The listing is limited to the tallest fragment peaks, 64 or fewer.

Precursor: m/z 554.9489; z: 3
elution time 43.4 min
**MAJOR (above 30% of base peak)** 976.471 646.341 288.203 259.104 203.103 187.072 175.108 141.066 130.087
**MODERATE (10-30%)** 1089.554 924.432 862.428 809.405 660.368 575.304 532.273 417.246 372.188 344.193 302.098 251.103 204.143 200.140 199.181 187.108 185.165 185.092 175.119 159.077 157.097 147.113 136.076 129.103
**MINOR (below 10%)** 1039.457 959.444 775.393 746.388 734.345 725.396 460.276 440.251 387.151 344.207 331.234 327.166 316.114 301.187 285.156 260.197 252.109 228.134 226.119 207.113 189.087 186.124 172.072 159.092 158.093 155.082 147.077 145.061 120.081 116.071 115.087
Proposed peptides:
1. TTSGNIINSDKDELR | very strong
Formula: C67H115N21O28; Calculated mass: 1661.8220 Da; Intensity explained: 37%; Bond coverage: 10 of 14; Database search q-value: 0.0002; Order not fixed by the main ion series: S3-I6
Interpreted peaks: 158.093 (y1-NH3) | 175.108 (a2) | 175.119 (y1) | 185.092 (b2-H2O) | 203.103 (b2) | 259.104 (int SGN) | 285.156 (int GNI) | 288.203 (y2) | 372.188 (int SGNI) | 417.246 (y3) | 532.273 (y4) | 660.368 (y5) | 775.393 (y6) | 862.428 (y7) | 959.444 (y8-NH3) | 976.471 (y8) | 1089.554 (y9)

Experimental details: Digestion of the proteins employed trypsin. For these measurements the instrument was Q Exactive.